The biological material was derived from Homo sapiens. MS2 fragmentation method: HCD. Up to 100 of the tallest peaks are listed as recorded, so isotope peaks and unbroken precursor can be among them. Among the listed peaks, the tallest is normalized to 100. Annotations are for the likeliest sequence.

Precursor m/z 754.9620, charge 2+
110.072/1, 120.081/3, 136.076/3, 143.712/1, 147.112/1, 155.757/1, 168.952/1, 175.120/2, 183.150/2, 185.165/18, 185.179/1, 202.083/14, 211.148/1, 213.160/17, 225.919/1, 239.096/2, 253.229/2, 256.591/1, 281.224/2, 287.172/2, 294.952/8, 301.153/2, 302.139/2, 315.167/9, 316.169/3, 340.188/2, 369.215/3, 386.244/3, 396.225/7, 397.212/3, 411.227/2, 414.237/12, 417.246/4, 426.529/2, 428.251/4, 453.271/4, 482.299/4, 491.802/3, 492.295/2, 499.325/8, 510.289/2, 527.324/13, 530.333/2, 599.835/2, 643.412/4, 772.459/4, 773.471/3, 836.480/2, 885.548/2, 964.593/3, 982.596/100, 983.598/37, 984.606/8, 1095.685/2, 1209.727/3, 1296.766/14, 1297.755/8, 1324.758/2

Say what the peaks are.
y1 147.112
y4 417.246
y5 530.333
y6 643.412
y7 772.459
y8 885.548
y9 982.596
y9²⁺ 491.802
y10 1095.685
y11 1209.727
y12 1296.766
b2 213.160
b4 414.237
b5 527.324
y9-H2O 964.593
b4-H2O 396.225
b4-NH3 397.212
b5-NH3 510.289
a2 185.165
a4 386.244
a5 499.325
internal SN 202.083
internal VSN 301.153
internal SNI 315.167
internal PIE 340.188
internal IPIE 453.271
internal SNI iso1 316.169
y9 iso1 983.598
y9 iso2 984.606

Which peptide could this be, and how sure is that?
LVSNIPIELLGNVK (99%)

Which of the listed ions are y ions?
y1, y4, y5, y6, y7, y8, y9, y10, y11 and y12.